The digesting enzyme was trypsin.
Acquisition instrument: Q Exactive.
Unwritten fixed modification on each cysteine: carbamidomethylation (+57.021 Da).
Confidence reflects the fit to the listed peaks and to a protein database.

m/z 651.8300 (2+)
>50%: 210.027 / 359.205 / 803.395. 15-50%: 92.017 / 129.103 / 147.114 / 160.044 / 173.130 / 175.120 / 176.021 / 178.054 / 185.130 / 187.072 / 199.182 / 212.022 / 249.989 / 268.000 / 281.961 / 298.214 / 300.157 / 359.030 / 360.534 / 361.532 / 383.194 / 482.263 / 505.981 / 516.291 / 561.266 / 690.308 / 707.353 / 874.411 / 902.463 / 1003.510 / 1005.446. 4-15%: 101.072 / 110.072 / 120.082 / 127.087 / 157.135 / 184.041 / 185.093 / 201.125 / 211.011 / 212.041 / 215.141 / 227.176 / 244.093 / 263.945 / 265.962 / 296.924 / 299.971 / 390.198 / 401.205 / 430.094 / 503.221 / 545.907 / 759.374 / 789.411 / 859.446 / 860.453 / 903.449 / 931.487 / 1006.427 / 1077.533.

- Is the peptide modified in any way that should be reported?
  Nope.

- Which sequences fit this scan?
  GEITVLESDPSR [99%]

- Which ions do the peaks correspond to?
  803.395  y7
359.205  y3
690.308  y6
1003.510  y9
383.194  b4-H2O
902.463  y8
187.072  b2
175.120  y1
561.266  y5
482.263  b5-H2O
300.157  b3
401.205  b4
Probably mixed in: LAIMDQDGANVR [z=2] - b2 185.130, b3 298.214, y5 516.291, y7 759.374, y8 874.411, y9 1005.446